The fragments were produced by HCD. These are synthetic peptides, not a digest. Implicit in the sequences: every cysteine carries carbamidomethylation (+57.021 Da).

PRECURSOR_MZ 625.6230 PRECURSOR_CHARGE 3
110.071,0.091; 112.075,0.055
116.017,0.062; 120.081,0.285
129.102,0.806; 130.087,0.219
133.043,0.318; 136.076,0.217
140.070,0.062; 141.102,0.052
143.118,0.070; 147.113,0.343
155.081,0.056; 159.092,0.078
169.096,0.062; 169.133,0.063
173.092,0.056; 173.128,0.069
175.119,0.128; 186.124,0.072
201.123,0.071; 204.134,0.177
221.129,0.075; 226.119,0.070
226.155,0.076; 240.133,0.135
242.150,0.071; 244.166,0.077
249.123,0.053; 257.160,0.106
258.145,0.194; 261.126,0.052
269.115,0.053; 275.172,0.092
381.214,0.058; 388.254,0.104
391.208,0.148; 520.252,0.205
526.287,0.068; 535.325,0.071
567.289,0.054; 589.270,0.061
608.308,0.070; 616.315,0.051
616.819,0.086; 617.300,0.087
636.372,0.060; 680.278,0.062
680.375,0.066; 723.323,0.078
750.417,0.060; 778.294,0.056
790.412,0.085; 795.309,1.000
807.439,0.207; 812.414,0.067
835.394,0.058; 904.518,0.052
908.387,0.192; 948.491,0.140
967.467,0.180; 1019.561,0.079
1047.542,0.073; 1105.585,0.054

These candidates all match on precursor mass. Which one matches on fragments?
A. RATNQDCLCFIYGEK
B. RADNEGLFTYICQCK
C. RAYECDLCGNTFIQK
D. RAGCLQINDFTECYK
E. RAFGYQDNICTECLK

Option C, RAYECDLCGNTFIQK. Counting the matched b and y ions gives 1 for A, 1 for B, 13 for C, 1 for D and 1 for E.

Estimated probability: 99%
Ion assignments:
m/z 120.081: immonium F
m/z 129.102: y1-H2O
m/z 130.087: y1-NH3
m/z 133.043: immonium C(cam)
m/z 136.076: immonium Y
m/z 147.113: y1
m/z 221.129: int TF-CO
m/z 242.150: int IQ
m/z 249.123: int TF
m/z 257.160: y2-H2O
m/z 258.145: y2-NH3
m/z 275.172: y2
m/z 388.254: y3
m/z 391.208: b3
m/z 520.252: b4
m/z 535.325: y4
m/z 636.372: y5
m/z 680.278: b5
m/z 750.417: y6
m/z 790.412: y7-NH3
m/z 795.309: b6
m/z 807.439: y7
m/z 908.387: b7
m/z 967.467: y8